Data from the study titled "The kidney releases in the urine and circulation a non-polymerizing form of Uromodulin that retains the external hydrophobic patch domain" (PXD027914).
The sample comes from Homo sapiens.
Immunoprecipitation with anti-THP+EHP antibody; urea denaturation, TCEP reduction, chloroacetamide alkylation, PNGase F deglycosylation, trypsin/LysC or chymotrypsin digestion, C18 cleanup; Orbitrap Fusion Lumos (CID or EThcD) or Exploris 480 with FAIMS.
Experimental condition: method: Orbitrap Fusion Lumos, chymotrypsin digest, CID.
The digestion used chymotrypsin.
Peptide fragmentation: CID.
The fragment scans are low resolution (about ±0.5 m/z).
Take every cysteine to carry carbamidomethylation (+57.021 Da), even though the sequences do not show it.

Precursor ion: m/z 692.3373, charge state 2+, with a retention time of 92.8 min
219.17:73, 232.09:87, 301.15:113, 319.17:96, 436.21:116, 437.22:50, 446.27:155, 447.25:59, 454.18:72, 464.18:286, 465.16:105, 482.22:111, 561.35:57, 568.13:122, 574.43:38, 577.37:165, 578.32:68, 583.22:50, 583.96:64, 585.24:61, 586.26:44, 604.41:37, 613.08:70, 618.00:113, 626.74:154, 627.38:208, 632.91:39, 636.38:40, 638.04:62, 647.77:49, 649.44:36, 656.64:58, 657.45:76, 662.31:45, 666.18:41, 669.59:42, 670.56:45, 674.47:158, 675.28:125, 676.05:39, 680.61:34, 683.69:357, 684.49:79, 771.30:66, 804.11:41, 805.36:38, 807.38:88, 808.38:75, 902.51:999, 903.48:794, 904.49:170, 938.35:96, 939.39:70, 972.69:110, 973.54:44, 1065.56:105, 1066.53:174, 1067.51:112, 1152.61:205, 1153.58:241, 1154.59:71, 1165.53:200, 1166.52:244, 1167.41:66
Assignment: ACSYPLDMKVSL
Confidence in the match: 0.99
Not ruled out: none
Modified residues: only the fixed ones
Molecular formula: C60H98N14O19S2
Calculated monoisotopic mass: 1382.6574 Da
Precursor error: +1.9 ppm
Explained intensity: 49%
Observed mass: 1382.660 Da
Stretches of unproven order: A1-C2, L6-D7, S11-L12
Interpreted peaks: 219.17 = y2+, 232.09 = b2+, 301.15 = b3-H2O+, 319.17 = b3+, 446.27 = y4+, 447.25 = y4+ iso1, 454.18 = a4+, 464.18 = b4-H2O+, 465.16 = b4-H2O+ iso1, 482.22 = b4+, 561.35 = b5-H2O+, 577.37 = y5+, 578.32 = y5+ iso1, 683.69 = prec-H2O++, 805.36 = y7+, 807.38 = b7+, 902.51 = y8+, 938.35 = b8+, 939.39 = b8+ iso1, 1065.56 = y9+, 1066.53 = b9+, 1067.51 = b9+ iso1, 1152.61 = y10+, 1165.53 = b10+